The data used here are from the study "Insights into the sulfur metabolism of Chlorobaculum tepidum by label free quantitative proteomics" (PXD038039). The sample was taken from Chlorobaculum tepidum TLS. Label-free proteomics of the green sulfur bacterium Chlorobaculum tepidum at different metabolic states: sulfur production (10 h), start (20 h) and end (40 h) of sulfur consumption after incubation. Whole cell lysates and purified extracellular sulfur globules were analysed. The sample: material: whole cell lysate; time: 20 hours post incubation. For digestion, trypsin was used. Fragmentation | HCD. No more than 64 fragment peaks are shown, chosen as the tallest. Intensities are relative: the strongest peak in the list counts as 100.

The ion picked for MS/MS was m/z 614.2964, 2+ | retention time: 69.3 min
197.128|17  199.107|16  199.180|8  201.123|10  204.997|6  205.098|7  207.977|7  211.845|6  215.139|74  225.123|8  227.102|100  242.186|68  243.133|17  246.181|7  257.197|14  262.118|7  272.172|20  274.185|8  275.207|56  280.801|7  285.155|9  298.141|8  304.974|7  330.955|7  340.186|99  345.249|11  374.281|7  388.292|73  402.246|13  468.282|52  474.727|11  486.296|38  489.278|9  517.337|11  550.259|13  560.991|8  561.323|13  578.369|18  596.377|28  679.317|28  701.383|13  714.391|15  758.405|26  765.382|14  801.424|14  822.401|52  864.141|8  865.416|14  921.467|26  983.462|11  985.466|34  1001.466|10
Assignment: EIYGGM(ox)SEVVK 90%
Share of listed intensity explained: 25%; Protein match: 3-dehydroquinate synthase (aroB, Q8KCK9); Location: 171-181; Measured neutral mass: 1226.578 Da; Order not fixed by the main ion series: E1-I2, G5-M6, S7-E8, V10-K11
Interpreted peaks:
a2	215.139
b2-H2O	225.123
b2	243.133
y2	246.181
y3	345.249
y5	561.323
y7-CH4SO	701.383
y8-CH4SO	758.405
y7	765.382
y8	822.401
y9-CH4SO	921.467
y9	985.466